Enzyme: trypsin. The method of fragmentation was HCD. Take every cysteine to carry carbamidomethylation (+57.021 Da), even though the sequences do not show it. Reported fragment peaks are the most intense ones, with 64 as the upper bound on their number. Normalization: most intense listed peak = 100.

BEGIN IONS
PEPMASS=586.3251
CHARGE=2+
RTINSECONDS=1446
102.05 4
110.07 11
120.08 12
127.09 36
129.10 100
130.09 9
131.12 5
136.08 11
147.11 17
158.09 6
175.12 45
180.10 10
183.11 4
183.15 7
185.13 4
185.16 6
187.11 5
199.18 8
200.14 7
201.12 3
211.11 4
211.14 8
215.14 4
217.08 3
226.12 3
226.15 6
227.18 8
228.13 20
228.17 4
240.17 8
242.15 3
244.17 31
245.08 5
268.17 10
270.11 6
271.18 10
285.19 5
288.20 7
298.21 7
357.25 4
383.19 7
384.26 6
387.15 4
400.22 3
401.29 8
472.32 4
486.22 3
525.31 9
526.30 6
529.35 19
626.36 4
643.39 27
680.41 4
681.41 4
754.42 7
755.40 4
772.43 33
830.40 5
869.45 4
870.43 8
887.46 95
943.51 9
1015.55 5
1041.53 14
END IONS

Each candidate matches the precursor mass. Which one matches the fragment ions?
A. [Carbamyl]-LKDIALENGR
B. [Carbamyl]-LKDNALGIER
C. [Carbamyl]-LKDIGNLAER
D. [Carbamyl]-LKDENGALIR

D

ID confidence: near certain
Fragment annotation: 102.05 imm(E) | 129.10 a1 | 158.09 y1-NH3 | 175.12 y1 | 185.13 int(AL) | 199.18 int(LI-CO) | 217.08 int(DE-CO) | 227.18 int(LI) | 242.15 int(GAL) | 245.08 int(DE) | 268.17 b2-NH3 | 271.18 y2-NH3 | 285.19 b2 | 288.20 y2 | 298.21 int(ALI) | 383.19 b3-NH3 | 384.26 y3-NH3 | 400.22 b3 | 401.29 y3 | 472.32 y4 | 529.35 y5 | 626.36 y6-NH3 | 643.39 y6 | 754.42 y7-H2O | 755.40 y7-NH3 | 772.43 y7 | 869.45 y8-H2O | 870.43 y8-NH3 | 887.46 y8 | 1015.55 y9